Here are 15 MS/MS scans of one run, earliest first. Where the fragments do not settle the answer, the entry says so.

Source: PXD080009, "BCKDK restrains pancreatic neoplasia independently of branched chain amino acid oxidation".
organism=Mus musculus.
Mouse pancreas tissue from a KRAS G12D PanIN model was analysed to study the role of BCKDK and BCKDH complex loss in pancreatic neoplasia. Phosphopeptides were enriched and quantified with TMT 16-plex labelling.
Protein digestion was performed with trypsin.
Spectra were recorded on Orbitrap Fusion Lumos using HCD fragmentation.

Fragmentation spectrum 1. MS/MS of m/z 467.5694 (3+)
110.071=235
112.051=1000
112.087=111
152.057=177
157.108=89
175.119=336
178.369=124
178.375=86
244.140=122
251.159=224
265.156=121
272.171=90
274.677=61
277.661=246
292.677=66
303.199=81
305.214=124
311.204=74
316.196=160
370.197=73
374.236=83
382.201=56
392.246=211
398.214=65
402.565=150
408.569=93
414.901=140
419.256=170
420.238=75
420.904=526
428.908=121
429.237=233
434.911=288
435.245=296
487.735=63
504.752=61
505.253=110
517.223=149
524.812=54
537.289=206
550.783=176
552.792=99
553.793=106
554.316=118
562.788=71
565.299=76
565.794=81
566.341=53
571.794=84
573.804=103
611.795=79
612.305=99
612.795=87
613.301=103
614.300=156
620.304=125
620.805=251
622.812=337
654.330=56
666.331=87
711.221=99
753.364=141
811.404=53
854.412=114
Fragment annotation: none
Sequence: not identified

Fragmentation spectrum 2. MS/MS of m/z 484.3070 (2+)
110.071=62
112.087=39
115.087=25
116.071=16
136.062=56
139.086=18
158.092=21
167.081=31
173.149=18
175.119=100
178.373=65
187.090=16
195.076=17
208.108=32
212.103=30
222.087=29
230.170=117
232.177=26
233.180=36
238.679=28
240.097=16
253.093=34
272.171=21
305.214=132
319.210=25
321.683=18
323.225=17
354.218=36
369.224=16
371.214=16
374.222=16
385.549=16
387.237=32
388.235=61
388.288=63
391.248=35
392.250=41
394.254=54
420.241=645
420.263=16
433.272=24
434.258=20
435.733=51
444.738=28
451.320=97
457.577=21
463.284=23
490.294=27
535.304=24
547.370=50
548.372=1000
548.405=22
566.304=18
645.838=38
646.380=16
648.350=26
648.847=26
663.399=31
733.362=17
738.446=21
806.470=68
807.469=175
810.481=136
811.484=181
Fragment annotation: none
Sequence: no peptide assigned

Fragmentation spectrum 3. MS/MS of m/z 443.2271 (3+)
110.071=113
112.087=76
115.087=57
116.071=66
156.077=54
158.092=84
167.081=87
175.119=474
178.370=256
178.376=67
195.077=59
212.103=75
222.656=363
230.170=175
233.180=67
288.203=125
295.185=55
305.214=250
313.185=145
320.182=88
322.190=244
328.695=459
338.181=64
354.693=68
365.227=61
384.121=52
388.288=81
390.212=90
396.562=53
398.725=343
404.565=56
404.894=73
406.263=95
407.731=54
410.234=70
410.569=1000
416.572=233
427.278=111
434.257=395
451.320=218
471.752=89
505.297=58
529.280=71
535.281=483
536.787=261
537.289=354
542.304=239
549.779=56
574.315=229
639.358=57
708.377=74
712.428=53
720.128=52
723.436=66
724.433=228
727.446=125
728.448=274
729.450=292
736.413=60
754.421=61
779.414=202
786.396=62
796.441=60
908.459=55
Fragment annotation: 410.569 is p-H3PO4+++ | 175.119 is y1 | 328.695 is y5++ | 434.257 is b1 | 222.656 is y3++ | 398.725 is y7-H3PO4++ | 305.214 is cleaved tag | 542.304 is y4-NH3 | 574.315 is b3-H3PO4 | 288.203 is y2 | 427.278 is y3-NH3 | 406.263 is a1 | 471.752 is b6-H3PO4++ | 320.182 is y5-NH3++ | 158.092 is y1-NH3 | 112.087 is immonium R-NH3 | 786.396 is b5-H3PO4 | 796.441 is y7-H3PO4 | 505.297 is b2 | 639.358 is y5-NH3
Sequence: [TMTpro]-EAS[Phospho]PDRIR
ID confidence: probable, 95%
Formula: C46[13C]7H92N15[15N]2O20P
Explained intensity: 46%

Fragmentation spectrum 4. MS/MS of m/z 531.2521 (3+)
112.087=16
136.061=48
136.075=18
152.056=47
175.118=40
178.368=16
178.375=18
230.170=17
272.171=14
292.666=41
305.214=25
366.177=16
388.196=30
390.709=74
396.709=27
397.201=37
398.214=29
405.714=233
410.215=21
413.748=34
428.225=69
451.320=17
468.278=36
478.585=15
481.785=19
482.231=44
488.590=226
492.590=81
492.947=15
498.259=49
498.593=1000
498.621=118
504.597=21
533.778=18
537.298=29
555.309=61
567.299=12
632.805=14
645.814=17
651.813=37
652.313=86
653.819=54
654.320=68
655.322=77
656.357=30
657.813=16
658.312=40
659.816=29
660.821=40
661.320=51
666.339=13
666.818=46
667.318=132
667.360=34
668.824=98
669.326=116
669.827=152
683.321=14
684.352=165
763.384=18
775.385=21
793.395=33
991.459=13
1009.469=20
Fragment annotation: 498.593 is p-H3PO4+++ | 405.714 is y7-H3PO4++ | 684.352 is b3 | 428.225 is y4-H3PO4 | 555.309 is b2 | 292.666 is y5-H3PO4++ | 175.118 is y1 | 468.278 is b1 | 656.357 is a3 | 537.298 is b2-H2O | 305.214 is cleaved tag | 136.075 is immonium Y | 533.778 is b6++ | 112.087 is immonium R-NH3 | 666.339 is b3-H2O
Sequence: [TMTpro]-YSEPERPSS[Phospho]R
ID confidence: possible, 45%
Other candidates: [TMTpro]-YSEPERPS[Phospho]SR (unlikely, 35%)
The peaks do not settle the modification site.

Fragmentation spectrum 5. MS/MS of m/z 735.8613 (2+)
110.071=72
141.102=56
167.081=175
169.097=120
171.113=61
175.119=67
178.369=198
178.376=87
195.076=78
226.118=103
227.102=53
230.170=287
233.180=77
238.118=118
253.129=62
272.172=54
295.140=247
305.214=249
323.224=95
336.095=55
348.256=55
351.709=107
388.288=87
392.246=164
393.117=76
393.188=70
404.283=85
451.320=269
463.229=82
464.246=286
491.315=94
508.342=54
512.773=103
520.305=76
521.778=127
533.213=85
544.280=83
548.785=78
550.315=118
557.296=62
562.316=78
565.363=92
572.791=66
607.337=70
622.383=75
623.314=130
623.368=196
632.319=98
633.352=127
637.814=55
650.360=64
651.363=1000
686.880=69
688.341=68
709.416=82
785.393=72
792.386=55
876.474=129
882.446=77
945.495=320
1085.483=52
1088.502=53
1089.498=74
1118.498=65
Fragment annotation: none
Sequence: none found

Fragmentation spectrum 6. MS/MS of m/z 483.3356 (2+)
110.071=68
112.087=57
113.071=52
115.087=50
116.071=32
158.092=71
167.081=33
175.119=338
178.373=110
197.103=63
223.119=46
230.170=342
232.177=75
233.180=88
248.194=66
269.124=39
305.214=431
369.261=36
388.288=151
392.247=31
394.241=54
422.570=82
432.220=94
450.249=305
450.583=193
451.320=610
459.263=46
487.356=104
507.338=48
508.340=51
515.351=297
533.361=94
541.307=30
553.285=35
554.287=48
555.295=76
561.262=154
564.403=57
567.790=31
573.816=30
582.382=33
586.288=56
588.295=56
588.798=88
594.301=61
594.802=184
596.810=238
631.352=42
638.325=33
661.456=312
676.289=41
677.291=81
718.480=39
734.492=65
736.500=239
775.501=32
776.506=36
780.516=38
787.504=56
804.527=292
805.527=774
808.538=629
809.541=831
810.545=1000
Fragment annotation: none
Sequence: no reliable match

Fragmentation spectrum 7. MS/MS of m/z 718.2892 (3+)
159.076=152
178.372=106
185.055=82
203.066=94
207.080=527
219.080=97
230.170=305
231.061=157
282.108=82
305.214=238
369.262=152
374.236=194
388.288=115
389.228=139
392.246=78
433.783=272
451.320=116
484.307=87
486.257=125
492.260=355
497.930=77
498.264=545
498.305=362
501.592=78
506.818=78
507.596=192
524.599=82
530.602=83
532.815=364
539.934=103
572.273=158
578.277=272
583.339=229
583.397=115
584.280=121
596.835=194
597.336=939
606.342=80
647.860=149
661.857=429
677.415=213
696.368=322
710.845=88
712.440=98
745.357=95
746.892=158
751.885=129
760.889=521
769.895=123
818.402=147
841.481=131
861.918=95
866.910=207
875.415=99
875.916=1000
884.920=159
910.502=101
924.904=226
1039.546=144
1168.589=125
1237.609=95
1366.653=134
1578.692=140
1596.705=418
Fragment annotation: none
Sequence: no peptide assigned

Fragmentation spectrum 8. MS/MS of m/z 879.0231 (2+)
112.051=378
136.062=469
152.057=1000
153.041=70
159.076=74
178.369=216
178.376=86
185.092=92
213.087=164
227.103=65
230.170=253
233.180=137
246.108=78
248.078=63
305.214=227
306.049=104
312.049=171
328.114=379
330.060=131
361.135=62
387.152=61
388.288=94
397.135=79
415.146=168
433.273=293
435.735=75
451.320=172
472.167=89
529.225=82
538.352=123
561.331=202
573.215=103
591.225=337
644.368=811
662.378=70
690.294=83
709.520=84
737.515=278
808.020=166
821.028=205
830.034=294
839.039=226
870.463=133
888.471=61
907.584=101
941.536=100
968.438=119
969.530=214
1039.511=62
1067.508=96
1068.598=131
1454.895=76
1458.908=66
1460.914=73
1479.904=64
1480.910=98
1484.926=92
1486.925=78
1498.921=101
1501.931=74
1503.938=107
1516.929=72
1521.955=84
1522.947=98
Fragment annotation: 830.034 is p-H3PO4++ | 737.515 is b1 | 305.214 is cleaved tag | 451.320 is y1 | 538.352 is y2 | 907.584 is b3-H3PO4 | 709.520 is a1
Sequence: [TMTpro]-K[TMTpro]TS[Phospho]LTSK[TMTpro]
ID confidence: unlikely, 35%
Other candidates: [TMTpro]-K[TMTpro]T[Phospho]SLTSK[TMTpro] (unlikely, 15%); [TMTpro]-K[TMTpro]TSLT[Phospho]SK[TMTpro] (unlikely, 15%)
The peaks do not settle the modification site.

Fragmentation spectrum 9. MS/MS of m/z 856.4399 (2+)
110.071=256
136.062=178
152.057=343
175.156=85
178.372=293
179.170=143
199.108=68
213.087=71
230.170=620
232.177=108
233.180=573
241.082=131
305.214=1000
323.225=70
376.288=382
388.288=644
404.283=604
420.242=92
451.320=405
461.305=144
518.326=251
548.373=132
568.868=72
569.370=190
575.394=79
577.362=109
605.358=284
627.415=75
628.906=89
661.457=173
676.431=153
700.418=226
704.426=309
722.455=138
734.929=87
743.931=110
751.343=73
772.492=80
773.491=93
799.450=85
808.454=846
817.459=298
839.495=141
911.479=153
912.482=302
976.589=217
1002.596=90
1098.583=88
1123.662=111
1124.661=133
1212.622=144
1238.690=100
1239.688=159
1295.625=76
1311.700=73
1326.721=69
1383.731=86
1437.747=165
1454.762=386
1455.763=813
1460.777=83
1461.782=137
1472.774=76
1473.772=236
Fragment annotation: 305.214 is cleaved tag | 404.283 is b1 | 451.320 is y1 | 376.288 is a1 | 704.426 is b4 | 461.305 is b2
Sequence: [TMTpro]-VGRSC[Carbamidomethyl]S[Phospho]TEK[TMTpro]
ID confidence: unlikely, 20%
Other candidates: [TMTpro]-VGRS[Phospho]C[Carbamidomethyl]STEK[TMTpro] (unlikely, 10%); [TMTpro]-VGRSC[Carbamidomethyl]ST[Phospho]EK[TMTpro] (unlikely, 5%)
The peaks do not settle the modification site.

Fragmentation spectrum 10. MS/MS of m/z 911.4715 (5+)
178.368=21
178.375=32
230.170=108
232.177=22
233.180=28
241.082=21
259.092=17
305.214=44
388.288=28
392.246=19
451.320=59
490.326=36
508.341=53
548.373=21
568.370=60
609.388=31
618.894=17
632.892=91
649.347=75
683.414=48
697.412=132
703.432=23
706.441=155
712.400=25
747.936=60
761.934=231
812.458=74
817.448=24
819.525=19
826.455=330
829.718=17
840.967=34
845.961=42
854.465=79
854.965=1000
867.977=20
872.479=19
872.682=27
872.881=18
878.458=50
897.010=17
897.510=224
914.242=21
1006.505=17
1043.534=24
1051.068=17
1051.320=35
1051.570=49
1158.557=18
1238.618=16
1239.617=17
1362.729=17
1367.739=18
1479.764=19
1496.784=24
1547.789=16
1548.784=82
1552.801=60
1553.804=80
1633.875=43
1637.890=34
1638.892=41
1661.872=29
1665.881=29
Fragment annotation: none
Sequence: no reliable match

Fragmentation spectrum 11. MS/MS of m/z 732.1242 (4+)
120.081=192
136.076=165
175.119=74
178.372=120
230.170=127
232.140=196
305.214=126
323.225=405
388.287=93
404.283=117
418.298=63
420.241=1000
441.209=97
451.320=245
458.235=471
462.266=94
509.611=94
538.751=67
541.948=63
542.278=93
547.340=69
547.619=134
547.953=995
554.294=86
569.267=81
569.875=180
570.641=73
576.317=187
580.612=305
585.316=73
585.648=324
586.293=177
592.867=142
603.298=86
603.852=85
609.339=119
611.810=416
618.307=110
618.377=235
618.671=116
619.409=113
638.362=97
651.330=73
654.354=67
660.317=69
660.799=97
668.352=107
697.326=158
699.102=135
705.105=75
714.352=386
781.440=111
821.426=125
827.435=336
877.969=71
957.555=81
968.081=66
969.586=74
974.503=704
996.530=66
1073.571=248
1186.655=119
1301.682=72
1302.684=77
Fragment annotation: none
Sequence: no reliable match

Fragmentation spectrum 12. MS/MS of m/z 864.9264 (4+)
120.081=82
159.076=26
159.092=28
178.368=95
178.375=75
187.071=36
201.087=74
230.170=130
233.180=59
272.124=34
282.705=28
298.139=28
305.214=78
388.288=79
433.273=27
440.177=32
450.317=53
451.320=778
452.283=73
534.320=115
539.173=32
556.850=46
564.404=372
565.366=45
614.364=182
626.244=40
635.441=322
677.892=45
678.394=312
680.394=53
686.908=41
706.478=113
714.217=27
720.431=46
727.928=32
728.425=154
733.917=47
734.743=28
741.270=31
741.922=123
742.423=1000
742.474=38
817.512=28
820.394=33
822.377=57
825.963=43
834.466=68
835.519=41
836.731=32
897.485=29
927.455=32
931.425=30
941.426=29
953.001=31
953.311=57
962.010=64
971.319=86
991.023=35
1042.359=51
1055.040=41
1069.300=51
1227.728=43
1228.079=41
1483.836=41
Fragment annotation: none
Sequence: no reliable match

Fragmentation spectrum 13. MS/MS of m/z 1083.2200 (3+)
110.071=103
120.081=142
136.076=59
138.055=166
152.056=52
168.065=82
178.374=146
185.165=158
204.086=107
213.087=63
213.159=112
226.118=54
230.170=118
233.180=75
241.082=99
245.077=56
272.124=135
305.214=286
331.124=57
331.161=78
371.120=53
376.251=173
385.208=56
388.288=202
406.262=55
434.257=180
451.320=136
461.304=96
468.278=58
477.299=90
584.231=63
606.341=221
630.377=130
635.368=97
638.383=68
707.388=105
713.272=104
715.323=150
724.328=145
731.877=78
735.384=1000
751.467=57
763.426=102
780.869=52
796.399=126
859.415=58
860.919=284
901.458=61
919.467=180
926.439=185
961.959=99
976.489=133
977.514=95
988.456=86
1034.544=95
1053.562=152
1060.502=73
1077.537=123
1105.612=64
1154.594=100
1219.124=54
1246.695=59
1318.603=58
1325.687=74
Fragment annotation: none
Sequence: unassigned

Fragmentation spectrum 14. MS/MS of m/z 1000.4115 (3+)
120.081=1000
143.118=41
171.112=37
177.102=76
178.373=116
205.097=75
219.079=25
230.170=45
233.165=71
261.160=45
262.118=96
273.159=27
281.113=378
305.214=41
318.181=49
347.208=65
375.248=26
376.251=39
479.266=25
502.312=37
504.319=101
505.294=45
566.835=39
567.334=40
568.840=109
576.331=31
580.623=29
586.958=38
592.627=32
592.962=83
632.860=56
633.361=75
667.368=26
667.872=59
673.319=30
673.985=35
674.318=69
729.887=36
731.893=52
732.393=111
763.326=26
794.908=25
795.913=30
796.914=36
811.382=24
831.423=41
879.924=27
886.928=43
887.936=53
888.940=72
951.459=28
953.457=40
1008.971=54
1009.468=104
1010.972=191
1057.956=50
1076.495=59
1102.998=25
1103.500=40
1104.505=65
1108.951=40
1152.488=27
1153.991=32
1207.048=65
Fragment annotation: none
Sequence: no peptide assigned

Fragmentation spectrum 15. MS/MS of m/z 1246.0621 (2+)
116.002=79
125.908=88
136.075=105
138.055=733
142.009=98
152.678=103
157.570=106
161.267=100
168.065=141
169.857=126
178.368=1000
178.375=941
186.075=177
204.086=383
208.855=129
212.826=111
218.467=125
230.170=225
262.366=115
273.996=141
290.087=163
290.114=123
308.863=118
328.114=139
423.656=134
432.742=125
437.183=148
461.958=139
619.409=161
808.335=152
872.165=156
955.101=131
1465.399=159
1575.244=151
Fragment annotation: none
Sequence: not identified